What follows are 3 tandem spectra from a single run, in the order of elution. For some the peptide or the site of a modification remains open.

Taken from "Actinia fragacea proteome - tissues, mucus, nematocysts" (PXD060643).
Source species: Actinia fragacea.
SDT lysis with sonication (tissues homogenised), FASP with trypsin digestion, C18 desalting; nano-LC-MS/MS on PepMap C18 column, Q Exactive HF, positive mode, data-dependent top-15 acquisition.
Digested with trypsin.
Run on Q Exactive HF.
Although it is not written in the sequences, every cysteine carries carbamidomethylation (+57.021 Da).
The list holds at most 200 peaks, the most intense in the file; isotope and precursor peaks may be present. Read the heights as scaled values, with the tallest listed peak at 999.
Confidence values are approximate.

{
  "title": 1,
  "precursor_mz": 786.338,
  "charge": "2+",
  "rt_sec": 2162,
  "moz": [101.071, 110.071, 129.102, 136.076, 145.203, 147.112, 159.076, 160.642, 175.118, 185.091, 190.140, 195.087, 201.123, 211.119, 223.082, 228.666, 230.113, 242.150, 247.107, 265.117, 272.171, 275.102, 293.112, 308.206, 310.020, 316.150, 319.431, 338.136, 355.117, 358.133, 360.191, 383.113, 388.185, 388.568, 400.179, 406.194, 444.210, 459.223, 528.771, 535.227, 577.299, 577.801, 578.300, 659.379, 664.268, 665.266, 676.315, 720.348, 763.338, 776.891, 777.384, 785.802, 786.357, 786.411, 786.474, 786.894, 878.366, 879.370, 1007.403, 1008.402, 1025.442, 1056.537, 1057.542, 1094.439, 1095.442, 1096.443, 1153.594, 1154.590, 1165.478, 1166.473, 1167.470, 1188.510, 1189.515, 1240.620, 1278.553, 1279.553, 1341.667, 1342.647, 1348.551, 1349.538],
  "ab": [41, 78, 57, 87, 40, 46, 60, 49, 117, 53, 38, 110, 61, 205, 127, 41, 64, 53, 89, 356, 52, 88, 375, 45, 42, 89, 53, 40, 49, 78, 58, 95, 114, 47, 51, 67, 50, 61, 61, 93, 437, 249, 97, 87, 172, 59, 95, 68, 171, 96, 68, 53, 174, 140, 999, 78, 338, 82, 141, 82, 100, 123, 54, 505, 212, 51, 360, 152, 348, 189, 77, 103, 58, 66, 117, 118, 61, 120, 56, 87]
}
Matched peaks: immonium Y = 136.076, int(AS) = 159.076, y1+ = 175.118, a2+ = 265.117, b2-H2O+ = 275.102, b2+ = 293.112, b3-H2O+ = 388.185, b3+ = 406.194, b4-H2O+ = 459.223, y4+ = 535.227, y5+ = 664.268, y5+ isotope = 665.266, y6+ = 763.338, y7+ = 878.366, y7+ isotope = 879.370, y8+ = 1007.403, y8+ isotope = 1008.402, y9+ = 1094.439, y9+ isotope = 1095.442, y9+ 2nd isotope = 1096.443, b10+ = 1165.478, b10+ isotope = 1166.473, b10+ 2nd isotope = 1167.470, y11+ = 1278.553, y11+ isotope = 1279.553
Candidates, best first:
#1 EYLASEDVEEACR isolated at M+1 - 99%
Molecular formula: C64H99N17O27S; Precursor neutral mass: 1570.661 Da (M+1 peak)

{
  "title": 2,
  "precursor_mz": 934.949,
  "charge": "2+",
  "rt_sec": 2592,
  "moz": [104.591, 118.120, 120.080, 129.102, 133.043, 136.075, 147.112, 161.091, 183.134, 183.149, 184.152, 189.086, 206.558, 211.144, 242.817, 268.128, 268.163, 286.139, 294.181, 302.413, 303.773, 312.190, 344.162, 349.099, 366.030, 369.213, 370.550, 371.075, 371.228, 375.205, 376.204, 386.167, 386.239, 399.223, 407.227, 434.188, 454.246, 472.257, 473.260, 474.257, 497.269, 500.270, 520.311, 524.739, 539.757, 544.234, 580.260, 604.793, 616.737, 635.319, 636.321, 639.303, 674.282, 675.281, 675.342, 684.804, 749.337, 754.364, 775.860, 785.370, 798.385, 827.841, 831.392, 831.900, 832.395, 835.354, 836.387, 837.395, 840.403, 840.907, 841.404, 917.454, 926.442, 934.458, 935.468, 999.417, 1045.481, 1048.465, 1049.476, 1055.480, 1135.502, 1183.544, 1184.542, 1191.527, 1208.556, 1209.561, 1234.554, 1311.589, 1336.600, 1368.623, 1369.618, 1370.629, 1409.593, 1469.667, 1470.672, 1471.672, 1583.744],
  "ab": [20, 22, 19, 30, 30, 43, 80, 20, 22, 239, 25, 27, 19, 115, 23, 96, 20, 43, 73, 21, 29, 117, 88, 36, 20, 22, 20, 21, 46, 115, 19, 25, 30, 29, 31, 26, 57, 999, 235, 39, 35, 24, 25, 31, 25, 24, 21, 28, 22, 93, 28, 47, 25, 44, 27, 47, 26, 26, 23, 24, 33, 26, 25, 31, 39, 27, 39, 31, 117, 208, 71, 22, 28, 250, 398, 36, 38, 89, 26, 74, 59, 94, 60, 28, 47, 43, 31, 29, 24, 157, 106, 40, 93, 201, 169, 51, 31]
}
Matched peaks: y1-H2O+ = 129.102, immonium Y = 136.075, y1+ = 147.112, a2+ = 161.091, int(PI-CO) = 183.149, int(PI-CO) isotope = 184.152, b2+ = 189.086, int(PI) = 211.144, b3-H2O+ = 268.128, b3+ = 286.139, int(PIT-H2O) = 294.181, int(PIT) = 312.190, int(PITG) = 369.213, a4+ = 371.228, y3+ = 375.205, int(QQE) = 386.167, b4+ = 399.223, y4-H2O+ = 454.246, y4+ = 472.257, y4+ isotope = 473.260, int(PITGQ) = 497.269, b5+ = 500.270, y5+ = 635.319, y5+ isotope = 636.321, y6+ = 798.385, y14-NH3++ = 831.900, y14-NH3++ isotope = 832.395, y14++ = 840.403, y14++ isotope = 840.907, y14++ 2nd isotope = 841.404, y7+ = 926.442, y8+ = 1055.480, y9+ = 1183.544, y9+ isotope = 1184.542, y10+ = 1311.589, y11+ = 1368.623, y11+ isotope = 1369.618, y11+ 2nd isotope = 1370.629, y12+ = 1469.667, y12+ isotope = 1470.672, y12+ 2nd isotope = 1471.672
Candidates, best first:
#1 TSPITGQQEQYYPPMK isolated at M+1 - 99%
Molecular formula: C83H126N20O27S; Precursor neutral mass: 1867.883 Da (M+1 peak)

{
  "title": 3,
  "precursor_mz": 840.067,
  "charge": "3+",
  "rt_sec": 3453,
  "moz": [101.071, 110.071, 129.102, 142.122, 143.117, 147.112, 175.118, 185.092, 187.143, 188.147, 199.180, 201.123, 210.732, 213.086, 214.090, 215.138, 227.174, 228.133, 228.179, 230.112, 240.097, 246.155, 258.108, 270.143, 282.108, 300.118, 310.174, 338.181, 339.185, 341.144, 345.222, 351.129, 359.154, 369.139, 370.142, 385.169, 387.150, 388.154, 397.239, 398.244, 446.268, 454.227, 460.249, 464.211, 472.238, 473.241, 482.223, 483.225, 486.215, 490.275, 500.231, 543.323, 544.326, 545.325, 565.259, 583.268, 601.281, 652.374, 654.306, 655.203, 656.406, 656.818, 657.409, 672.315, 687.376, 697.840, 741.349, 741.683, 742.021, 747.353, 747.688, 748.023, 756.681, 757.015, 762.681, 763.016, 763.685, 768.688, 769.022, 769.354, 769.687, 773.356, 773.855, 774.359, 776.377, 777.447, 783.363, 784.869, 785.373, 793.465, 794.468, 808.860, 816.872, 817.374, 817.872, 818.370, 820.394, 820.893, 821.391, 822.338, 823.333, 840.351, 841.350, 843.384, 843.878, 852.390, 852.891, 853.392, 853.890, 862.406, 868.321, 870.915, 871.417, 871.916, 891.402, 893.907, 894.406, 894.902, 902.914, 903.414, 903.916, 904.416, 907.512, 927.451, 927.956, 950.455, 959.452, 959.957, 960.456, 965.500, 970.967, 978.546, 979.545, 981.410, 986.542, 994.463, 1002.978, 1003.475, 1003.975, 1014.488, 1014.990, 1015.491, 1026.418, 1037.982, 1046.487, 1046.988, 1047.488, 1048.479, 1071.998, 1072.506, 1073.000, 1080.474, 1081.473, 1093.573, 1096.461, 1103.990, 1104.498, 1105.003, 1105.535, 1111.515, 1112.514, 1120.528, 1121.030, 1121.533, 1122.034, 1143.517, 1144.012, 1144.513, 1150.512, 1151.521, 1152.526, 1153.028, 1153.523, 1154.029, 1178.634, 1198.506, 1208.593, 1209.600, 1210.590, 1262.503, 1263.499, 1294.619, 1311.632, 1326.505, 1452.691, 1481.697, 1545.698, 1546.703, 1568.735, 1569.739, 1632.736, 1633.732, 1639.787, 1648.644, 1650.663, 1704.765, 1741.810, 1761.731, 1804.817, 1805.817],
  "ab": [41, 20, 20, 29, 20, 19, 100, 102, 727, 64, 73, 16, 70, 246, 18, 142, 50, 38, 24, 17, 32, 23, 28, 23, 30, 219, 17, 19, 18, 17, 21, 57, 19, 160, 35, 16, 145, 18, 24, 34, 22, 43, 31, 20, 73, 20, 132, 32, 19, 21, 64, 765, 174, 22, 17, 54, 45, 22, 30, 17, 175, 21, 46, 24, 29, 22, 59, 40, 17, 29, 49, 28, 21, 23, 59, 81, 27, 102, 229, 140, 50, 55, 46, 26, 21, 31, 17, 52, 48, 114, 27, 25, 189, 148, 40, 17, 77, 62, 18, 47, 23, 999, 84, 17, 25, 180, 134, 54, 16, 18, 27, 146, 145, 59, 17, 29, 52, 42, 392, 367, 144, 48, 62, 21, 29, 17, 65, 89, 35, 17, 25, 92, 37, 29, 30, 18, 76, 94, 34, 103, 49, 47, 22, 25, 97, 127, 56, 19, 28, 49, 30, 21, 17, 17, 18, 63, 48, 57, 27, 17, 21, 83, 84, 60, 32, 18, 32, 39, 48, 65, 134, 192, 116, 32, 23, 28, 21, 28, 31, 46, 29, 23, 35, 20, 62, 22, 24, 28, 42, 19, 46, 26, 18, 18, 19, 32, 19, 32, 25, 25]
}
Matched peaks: immonium H = 110.071, y1+ = 175.118, a2+ = 187.143, a2+ isotope = 188.147, b2+ = 215.138, y2+ = 246.155, int(PDS-H2O) = 282.108, int(PDS) = 300.118, int(PDSS) = 387.150, int(PDSS) isotope = 388.154, b6-H2O+ = 583.268, b6+ = 601.281, y21+++ = 768.688, y21+++ isotope = 769.022, y21+++ 2nd isotope = 769.354, y21+++ 3rd isotope = 769.687, y13++ = 773.356, y13++ isotope = 773.855, y13++ 2nd isotope = 774.359, y14-CH4SO++ = 784.869, y14-CH4SO++ isotope = 785.373, y14++ = 816.872, y14++ isotope = 817.374, y14++ 2nd isotope = 817.872, y14++ 3rd isotope = 818.370, y15-CH4SO++ = 820.394, y15-CH4SO++ isotope = 820.893, y15-CH4SO++ 2nd isotope = 821.391, y15-H2O++ = 843.384, y15-NH3++ = 843.878, y15++ = 852.390, y15++ isotope = 852.891, y15++ 2nd isotope = 853.392, y15++ 3rd isotope = 853.890, y16-CH4SO++ = 870.915, y16-CH4SO++ isotope = 871.417, y16-CH4SO++ 2nd isotope = 871.916, y16-H2O++ = 893.907, y16-NH3++ = 894.406, y16-NH3++ isotope = 894.902, y16++ = 902.914, y16++ isotope = 903.414, y16++ 2nd isotope = 903.916, y16++ 3rd isotope = 904.416, y17-CH4SO++ = 927.451, y17-CH4SO++ isotope = 927.956, y17-H2O++ = 950.455, y17++ = 959.452, y17++ isotope = 959.957, y17++ 2nd isotope = 960.456, y18-CH4SO++ = 970.967, y18-NH3++ = 994.463, y18++ = 1002.978, y18++ isotope = 1003.475, y18++ 2nd isotope = 1003.975, y19-CH4SO++ = 1014.488, y19-CH4SO++ isotope = 1014.990, y19-CH4SO++ 2nd isotope = 1015.491, y19-NH3++ = 1037.982, y19++ = 1046.487, y19++ isotope = 1046.988, y19++ 2nd isotope = 1047.488, y20-CH4SO++ = 1071.998, y20-CH4SO++ isotope = 1072.506, y20-CH4SO++ 2nd isotope = 1073.000, y20++ = 1103.990, y20++ isotope = 1104.498, y20++ 2nd isotope = 1105.003, y21-CH4SO++ = 1120.528, y21-CH4SO++ isotope = 1121.030, y21-CH4SO++ 2nd isotope = 1121.533, y21-CH4SO++ 3rd isotope = 1122.034, y21-H2O++ = 1143.517, y21-NH3++ = 1144.012, y21-NH3++ isotope = 1144.513, y21++ = 1152.526, y21++ isotope = 1153.028, y21++ 2nd isotope = 1153.523, y21++ 3rd isotope = 1154.029, y11-NH3+ = 1294.619, y11+ = 1311.632, y13-CH4SO+ = 1481.697, y13+ = 1545.698, y13+ isotope = 1546.703, y14-CH4SO+ = 1568.735, y14-CH4SO+ isotope = 1569.739, y14+ = 1632.736, y14+ isotope = 1633.732, y16+ = 1804.817, y16+ isotope = 1805.817
Candidates, best first:
#1 TIPDSSITASSM(ox)WNANHSP(ox)SRAR - 30%
#2 TIPDSSITASSM(ox)W(ox)NANHSPSRAR - 25%
#3 TIPDSSITASSM(ox)WNANH(ox)SPSRAR - 15%
These differ only in where the modification sits.
Precursor neutral mass: 2517.179 Da